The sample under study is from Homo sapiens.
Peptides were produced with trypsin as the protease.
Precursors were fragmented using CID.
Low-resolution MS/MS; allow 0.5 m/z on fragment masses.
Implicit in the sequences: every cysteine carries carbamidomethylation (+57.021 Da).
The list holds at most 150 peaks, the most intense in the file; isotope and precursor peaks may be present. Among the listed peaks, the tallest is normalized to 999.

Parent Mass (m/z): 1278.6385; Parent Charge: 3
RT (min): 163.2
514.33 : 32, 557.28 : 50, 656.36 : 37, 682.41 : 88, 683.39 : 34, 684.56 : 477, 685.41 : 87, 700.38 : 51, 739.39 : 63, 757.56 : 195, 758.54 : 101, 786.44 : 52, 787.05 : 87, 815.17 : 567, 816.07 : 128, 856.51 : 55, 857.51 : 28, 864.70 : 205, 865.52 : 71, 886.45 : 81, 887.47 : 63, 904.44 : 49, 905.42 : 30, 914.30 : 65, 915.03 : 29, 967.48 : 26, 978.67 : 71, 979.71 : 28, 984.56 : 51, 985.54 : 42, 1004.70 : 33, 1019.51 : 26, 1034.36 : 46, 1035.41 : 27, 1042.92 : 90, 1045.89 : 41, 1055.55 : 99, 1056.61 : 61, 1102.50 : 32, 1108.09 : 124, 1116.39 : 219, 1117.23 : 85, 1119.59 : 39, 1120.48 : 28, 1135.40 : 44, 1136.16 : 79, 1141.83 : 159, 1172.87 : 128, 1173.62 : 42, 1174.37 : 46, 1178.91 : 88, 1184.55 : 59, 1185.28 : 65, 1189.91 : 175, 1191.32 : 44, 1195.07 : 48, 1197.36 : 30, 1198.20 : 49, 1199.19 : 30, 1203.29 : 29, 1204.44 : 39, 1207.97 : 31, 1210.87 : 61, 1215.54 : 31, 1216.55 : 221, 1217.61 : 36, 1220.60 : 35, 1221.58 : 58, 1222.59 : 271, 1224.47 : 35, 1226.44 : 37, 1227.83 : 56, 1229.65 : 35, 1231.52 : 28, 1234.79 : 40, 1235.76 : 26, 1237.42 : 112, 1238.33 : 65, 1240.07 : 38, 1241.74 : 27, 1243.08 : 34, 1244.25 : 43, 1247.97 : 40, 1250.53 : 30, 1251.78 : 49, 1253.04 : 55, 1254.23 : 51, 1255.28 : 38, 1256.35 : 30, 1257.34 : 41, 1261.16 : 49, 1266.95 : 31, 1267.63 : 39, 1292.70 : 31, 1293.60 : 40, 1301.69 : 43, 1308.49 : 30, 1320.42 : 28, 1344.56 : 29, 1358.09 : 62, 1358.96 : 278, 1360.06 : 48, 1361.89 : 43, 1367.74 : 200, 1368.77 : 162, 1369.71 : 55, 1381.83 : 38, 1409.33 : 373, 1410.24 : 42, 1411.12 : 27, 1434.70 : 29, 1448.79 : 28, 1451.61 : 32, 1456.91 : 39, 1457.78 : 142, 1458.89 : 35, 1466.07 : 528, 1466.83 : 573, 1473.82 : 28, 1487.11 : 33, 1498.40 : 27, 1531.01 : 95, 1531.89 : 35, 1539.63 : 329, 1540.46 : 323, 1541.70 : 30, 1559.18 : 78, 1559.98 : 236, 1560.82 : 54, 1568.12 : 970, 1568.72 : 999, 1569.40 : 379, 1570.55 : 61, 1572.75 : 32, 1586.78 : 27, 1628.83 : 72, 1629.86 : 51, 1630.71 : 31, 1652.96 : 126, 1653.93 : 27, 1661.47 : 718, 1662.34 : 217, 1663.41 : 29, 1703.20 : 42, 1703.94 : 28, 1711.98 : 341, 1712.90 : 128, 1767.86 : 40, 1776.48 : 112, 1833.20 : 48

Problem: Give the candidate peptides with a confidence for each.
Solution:
1) AVLETWGFNTNQEIFQEVVGGFPSQAQVTVHCLK [almost certain, 99%]

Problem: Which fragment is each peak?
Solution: 514.33 [b5], 682.41 [b6-H2O], 683.39 [b6-H2O+i], 684.56 [y12²⁺], 757.56 [y6 or b7], 815.17 [y15²⁺], 856.51 [y7], 857.51 [y7+i], 864.70 [y16²⁺], 886.45 [b8-H2O], 984.56 [y8], 1042.92 [y19²⁺], 1055.55 [y9], 1056.61 [y9+i], 1116.39 [y20²⁺], 1119.59 [b10], 1120.48 [b10+i], 1172.87 [y21²⁺], 1237.42 [y22²⁺], 1361.89 [b12], 1367.74 [y12], 1368.77 [y12+i], 1466.07 [y26²⁺], 1539.63 [y27²⁺ or b28²⁺], 1568.12 [y28²⁺]

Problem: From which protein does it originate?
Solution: Cholesteryl ester transfer protein (CETP, P11597), residues 311 to 344.

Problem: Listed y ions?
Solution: y7, y8, y9, y12, y15, y16, y19, y20, y21, y22, y26 and y28.